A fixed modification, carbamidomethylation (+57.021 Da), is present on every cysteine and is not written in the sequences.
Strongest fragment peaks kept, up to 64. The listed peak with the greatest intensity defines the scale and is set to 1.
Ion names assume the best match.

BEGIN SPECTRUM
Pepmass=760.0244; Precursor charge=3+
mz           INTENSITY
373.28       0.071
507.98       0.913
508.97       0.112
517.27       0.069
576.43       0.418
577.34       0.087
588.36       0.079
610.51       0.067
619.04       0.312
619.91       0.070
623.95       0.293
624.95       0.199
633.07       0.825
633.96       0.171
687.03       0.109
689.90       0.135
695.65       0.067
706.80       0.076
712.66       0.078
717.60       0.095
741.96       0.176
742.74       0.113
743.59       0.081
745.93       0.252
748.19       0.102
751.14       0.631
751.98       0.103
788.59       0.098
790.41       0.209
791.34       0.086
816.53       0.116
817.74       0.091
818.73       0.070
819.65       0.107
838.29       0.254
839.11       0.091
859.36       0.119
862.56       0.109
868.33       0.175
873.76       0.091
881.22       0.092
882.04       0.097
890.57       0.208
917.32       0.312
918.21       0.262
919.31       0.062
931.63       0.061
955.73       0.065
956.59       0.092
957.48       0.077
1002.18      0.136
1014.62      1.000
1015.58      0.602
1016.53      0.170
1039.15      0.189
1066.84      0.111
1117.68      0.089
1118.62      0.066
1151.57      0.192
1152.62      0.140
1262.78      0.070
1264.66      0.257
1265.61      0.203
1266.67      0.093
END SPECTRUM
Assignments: y4 = 517.27; y5 = 588.36; y6 = 717.60; y8 = 917.32; y9 = 1014.62; y9++ = 507.98; y17+++ = 619.04; b10 = 1151.57; b10++ = 576.43; b11 = 1264.66; b11++ = 633.07; b13++ = 745.93; b18++ = 1002.18; b19++ = 1066.84; y13-H2O++ = 751.14; b11-H2O++ = 623.95; y7 or y14++ = 788.59; b8 or y16++ = 859.36; y9 M+1 = 1015.58; b10 M+1 = 1152.62; b11 M+1 = 1265.61
Best candidate: EMYHAAGVEYLPEAEAQIEK (confidence 0.99)
Modified residues: none; Chemical formula: C101H152N24O34S; Monoisotopic mass: 2277.0623 Da; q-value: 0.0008; Protein match: Formate--tetrahydrofolate ligase (CHLRE_13g566000v5, A0A2K3CZE0)

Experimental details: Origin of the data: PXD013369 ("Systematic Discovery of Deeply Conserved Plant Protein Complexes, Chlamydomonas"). Source organism: Chlamydomonas reinhardtii. The sample: run type: fraction series; strain: UTEX 2337 (cell wall-less); material: whole cells; extract: nuclear extract (CelLytic PN kit); method: size exclusion fractionation (BioSep-SEC-s4000), Orbitrap Fusion; fraction: 34. Protease used: trypsin. Fragments were measured at unit resolution, so match them within 0.5 m/z.